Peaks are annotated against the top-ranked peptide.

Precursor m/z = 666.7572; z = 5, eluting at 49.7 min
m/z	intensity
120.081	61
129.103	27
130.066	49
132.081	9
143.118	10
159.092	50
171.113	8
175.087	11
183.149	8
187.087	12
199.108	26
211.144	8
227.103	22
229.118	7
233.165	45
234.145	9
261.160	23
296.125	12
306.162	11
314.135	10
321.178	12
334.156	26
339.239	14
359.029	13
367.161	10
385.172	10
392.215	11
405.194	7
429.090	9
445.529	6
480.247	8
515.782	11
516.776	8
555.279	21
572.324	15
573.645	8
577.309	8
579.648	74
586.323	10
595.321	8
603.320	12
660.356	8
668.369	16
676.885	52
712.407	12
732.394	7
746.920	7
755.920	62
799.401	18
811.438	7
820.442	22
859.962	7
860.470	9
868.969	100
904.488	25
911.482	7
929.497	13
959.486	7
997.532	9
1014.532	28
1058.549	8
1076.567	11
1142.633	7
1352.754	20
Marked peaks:
- imm F, 120.081
- y1-H2O, 129.103
- imm W, 159.092
- int(PL-CO), 183.149
- int(PE-CO), 199.108
- int(PL), 211.144
- int(PE), 227.103
- int(DL), 229.118
- int(FI-CO), 233.165
- y2, 234.145
- int(FI), 261.160
- int(PES-H2O), 296.125
- int(FW-CO), 306.162
- int(PES), 314.135
- y3, 321.178
- int(FW), 334.156
- int(PLK), 339.239
- int(APES), 385.172
- y4, 392.215
- int(FWA), 405.194
- y5, 555.279
- y16(3+), 579.648
- b10-H2O(2+), 586.323
- b11-NH3(2+), 660.356
- y6, 668.369
- y12(2+), 676.885
- y13(2+), 712.407
- y14-H2O(2+), 746.920
- y14(2+), 755.920
- y7, 799.401
- y15-H2O(2+), 811.438
- y15(2+), 820.442
- y16-H2O(2+), 859.962
- y16-H2O(2+) 13C, 860.470
- y16(2+), 868.969
- y17(2+), 904.488
- b8-H2O, 911.482
- b8, 929.497
- y18(2+), 997.532
- y9, 1014.532
- b9-H2O, 1058.549
- b9, 1076.567
- y10, 1142.633
- y12, 1352.754
Sequence: ESKKEDLVFIFWAPESAPLKSKMIYASSK
P(correct): 99%
Modifications: none
Elemental formula: C155H241N35O44S
Calculated mass: 3328.7417 Da
Error: +2.4 ppm
Backbone bonds with an ion: 17 of 28
Order taken from the database: E1-V8, I10-F11, P18-L19, S21-K22, S28-K29

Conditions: The biological source of the sample is Homo sapiens. Digested with trypsin. Fragmented by HCD.